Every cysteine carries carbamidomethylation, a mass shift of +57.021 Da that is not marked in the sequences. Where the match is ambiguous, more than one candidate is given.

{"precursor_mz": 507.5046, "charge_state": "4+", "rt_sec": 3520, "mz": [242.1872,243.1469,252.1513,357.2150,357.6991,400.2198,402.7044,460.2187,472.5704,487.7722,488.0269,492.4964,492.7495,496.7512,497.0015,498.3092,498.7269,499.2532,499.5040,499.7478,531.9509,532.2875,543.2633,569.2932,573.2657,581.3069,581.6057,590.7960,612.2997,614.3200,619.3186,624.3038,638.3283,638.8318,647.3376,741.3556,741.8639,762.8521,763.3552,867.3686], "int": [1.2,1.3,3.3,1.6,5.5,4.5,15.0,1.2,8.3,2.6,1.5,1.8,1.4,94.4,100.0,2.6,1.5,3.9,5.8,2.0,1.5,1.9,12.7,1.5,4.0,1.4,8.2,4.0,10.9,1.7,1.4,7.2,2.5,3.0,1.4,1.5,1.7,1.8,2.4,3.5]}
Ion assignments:
252.1513  y4(2+)
402.7044  y6(2+)
460.2187  y7(2+)
573.2657  y9(2+)
472.5704  y12(3+)
543.2633  y14(3+)
581.6057  y15(3+)
624.3038  y16(3+)
400.2198  b3
612.2997  b5
762.8521  b13(2+)
243.1469  y4-H2O(2+)
763.3552  b13(2+) iso1
Top candidate: (+43.01)-IKDPDAAKPEDWDERAK
How sure: 0.30
Other contenders: IKDPDAAK(+43.01)PEDWDERAK (0.15)
Same sequence; the site is what is uncertain.
Observed mass: 2025.989 Da

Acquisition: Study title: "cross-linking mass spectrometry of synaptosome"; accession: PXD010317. The biological material was derived from Mus musculus. The protein sample was treated with trypsin for digestion. How were the spectra acquired? On LTQ Orbitrap Elite, using CID.